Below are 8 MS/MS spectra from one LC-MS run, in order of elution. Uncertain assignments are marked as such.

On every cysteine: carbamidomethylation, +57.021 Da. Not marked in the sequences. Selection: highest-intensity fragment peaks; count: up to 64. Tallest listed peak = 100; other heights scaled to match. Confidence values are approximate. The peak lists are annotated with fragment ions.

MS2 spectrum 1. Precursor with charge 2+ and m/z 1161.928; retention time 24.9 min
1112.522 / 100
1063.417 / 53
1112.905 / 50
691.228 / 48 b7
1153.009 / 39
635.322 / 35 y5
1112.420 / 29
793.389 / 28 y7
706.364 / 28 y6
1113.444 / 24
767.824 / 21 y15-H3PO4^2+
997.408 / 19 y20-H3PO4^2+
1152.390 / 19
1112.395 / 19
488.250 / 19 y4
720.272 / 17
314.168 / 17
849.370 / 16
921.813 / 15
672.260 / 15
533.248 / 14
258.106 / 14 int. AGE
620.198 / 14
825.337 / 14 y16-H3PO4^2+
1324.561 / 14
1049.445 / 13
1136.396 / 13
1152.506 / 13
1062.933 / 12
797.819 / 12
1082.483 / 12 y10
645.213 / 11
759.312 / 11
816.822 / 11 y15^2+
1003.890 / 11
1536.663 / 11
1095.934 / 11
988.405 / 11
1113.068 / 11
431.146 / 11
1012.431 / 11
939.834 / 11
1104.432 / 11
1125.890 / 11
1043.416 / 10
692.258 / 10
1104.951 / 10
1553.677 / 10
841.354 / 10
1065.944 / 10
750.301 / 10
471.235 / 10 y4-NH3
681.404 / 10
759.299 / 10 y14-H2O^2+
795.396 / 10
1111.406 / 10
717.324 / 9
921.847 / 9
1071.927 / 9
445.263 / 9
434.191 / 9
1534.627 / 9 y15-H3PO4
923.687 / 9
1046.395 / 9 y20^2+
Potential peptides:
* ACSAGEDPNGS(ph)DSSDSAFQNAR, fairly confident
Explained intensity: 26%
Bond coverage: 7 of 21
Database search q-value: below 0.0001
Neutral mass: 2321.841 Da

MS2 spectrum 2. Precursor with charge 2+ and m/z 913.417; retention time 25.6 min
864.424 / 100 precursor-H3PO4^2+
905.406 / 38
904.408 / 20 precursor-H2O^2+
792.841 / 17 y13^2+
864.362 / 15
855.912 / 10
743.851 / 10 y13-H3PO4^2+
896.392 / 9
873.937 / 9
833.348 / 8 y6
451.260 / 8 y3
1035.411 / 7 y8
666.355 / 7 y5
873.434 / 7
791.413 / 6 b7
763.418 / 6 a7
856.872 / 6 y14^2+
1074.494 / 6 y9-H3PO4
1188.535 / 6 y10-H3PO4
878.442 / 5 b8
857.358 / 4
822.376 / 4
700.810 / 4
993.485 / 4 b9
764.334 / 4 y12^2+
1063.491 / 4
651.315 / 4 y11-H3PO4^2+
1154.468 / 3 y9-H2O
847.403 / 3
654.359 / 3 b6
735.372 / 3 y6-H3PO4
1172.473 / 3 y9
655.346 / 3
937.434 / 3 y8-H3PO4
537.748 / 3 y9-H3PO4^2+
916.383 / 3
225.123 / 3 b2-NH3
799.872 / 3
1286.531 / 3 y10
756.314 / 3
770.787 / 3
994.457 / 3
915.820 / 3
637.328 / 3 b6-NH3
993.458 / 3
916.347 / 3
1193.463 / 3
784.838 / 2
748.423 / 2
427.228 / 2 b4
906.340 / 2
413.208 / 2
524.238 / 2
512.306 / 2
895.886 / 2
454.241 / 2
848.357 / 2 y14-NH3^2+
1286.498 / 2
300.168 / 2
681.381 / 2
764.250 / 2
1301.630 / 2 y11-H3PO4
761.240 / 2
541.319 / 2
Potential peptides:
* IQGQLNHSDS(ph)SQYIR, fairly confident
Explained intensity: 61%
Bond coverage: 11 of 14
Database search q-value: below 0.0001
Neutral mass: 1824.819 Da

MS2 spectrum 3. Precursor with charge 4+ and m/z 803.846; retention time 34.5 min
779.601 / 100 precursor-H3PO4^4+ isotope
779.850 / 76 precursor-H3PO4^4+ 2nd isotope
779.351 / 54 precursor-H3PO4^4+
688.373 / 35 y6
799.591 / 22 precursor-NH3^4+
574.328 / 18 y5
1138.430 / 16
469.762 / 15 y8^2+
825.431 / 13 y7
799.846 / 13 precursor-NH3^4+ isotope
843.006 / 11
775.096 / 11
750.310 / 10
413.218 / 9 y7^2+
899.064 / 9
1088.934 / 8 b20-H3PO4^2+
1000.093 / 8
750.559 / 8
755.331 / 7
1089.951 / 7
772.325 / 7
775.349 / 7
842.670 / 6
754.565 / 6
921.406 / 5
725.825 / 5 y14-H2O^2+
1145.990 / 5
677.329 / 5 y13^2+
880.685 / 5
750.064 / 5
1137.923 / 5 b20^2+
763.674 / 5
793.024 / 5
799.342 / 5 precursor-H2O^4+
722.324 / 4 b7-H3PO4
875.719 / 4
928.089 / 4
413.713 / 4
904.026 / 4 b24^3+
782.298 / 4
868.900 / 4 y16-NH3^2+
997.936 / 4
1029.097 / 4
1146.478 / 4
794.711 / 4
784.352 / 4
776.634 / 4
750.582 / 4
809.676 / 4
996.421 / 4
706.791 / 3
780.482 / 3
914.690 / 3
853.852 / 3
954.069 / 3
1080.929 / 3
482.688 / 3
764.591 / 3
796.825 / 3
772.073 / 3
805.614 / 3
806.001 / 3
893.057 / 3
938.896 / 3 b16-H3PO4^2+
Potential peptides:
* KS(ph)HSANDSEEFFREDDGGADLHNATNLR, tentative
* KSHS(ph)ANDSEEFFREDDGGADLHNATNLR, tentative
* KSHSANDS(ph)EEFFREDDGGADLHNATNLR, doubtful
Too few site-determining ions to place the modification firmly.
Neutral mass: 3211.355 Da

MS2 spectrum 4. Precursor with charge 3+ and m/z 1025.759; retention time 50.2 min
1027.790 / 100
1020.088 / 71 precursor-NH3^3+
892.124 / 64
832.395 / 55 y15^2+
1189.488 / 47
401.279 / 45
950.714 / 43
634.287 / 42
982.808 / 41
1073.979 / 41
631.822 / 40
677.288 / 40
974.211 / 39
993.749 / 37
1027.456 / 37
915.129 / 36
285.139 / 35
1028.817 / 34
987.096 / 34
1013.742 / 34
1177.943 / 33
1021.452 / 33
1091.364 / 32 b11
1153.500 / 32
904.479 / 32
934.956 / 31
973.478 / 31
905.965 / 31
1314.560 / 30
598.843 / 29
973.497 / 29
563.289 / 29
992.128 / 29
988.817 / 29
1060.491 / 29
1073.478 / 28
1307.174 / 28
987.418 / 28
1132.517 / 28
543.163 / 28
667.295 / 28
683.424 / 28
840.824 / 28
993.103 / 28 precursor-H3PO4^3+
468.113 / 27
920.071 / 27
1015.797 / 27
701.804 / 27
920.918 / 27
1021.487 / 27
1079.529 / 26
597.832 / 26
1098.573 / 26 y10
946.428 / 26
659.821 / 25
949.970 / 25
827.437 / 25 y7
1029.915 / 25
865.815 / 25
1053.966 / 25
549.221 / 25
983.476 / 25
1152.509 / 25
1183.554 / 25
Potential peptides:
* SSMSSCGSSGYFSSSPTLS(ph)SSPPVLCNPK, doubtful
* SSMSSCGSSGYFSSS(ph)PTLSSSPPVLCNPK, doubtful
* SSMSSCGSSGYFSSSPT(ph)LSSSPPVLCNPK, doubtful
* SSMSSCGSSGYFSSSPTLSSS(ph)PPVLCNPK, doubtful
Too few site-determining ions to place the modification firmly.
Neutral mass: 3074.255 Da

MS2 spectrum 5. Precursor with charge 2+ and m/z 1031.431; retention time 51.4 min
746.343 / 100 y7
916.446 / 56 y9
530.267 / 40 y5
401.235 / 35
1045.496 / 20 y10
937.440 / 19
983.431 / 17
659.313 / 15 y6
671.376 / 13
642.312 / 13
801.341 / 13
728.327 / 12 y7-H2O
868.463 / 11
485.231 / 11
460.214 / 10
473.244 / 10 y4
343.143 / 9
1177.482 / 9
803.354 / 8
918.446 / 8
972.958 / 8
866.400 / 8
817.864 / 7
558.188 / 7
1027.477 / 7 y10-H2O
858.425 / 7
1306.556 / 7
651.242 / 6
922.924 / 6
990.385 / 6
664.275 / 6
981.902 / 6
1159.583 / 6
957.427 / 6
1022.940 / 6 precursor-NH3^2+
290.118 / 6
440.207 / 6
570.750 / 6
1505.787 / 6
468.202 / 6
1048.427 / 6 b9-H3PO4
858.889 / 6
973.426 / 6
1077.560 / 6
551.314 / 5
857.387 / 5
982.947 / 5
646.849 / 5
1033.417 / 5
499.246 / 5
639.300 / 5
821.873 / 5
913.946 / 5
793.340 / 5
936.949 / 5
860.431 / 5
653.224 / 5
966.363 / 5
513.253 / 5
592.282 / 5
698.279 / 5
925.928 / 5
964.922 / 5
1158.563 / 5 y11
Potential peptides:
* FSLCS(ph)DNLEGISEGPSNR, tentative
* FS(ph)LCSDNLEGISEGPSNR, doubtful
Too few site-determining ions to place the modification firmly.
Neutral mass: 2060.847 Da

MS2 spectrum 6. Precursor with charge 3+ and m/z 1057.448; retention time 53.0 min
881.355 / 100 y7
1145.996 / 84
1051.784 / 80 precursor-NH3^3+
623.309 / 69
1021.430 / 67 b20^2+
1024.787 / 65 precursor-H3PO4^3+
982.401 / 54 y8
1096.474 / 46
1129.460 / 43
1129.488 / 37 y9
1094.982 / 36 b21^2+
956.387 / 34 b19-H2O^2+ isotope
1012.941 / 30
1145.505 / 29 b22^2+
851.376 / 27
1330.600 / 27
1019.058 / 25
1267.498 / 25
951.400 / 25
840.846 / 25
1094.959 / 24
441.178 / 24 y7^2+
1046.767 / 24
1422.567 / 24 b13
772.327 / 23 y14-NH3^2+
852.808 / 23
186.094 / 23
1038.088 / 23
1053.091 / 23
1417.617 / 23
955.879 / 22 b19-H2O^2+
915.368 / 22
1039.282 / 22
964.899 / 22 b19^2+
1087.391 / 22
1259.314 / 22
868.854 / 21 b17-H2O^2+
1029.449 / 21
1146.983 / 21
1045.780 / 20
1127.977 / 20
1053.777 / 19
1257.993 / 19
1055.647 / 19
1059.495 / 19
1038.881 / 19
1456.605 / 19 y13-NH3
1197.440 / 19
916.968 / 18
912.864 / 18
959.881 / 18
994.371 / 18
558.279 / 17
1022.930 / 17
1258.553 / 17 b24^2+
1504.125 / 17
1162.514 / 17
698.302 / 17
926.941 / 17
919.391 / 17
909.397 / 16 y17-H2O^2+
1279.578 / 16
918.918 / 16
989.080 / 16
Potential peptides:
* S(ph)PVSFSPTDHSLSTSSGSSIFTPEYDDSR, tentative
Neutral mass: 3169.322 Da

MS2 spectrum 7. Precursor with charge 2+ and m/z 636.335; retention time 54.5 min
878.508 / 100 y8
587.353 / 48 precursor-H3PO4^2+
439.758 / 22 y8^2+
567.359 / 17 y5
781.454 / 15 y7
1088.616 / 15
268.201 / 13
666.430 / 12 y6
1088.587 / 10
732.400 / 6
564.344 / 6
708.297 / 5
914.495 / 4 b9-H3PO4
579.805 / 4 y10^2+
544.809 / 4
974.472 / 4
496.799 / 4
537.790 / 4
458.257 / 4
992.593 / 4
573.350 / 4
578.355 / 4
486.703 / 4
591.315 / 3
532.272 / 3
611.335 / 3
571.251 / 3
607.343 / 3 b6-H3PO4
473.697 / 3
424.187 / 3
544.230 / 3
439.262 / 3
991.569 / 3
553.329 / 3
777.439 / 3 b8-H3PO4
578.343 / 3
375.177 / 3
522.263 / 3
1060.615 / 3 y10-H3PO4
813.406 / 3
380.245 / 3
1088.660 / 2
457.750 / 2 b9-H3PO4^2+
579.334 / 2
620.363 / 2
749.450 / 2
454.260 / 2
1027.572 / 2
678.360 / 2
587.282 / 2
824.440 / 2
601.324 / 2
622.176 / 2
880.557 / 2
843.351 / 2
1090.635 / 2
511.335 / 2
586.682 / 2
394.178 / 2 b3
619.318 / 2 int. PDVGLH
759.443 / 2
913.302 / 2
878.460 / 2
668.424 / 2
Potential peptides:
* IS(ph)IPDVGLHLK, confident
Explained intensity: 57%
Bond coverage: 5 of 10
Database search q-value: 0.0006
Neutral mass: 1270.655 Da

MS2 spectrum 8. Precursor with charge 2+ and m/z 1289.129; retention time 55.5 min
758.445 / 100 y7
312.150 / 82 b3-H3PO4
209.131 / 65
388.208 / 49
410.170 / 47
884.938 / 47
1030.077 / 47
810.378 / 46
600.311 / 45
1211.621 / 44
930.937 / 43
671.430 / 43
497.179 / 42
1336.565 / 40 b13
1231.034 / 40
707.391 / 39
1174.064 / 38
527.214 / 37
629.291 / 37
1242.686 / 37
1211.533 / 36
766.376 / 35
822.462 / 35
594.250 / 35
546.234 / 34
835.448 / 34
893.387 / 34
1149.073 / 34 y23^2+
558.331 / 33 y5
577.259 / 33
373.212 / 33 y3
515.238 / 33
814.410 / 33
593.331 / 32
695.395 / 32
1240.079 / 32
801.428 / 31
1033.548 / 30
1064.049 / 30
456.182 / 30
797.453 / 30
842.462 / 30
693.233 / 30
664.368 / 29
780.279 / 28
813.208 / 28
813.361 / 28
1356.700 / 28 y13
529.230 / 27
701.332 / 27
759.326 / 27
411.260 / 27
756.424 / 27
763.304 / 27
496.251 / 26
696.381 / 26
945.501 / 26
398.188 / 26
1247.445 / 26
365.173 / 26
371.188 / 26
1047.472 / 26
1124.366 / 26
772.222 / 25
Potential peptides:
* S(ph)LELSSLAGPGEDPLSADSLGKPTR, fairly confident
Explained intensity: 15%
Bond coverage: 6 of 24
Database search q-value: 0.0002
Neutral mass: 2576.243 Da

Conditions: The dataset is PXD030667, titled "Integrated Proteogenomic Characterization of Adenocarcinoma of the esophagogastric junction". Source species: Homo sapiens. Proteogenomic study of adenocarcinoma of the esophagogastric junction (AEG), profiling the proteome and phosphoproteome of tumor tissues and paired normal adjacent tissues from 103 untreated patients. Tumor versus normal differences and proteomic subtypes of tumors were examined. Digest: trypsin. For these measurements the instrument was autoflex.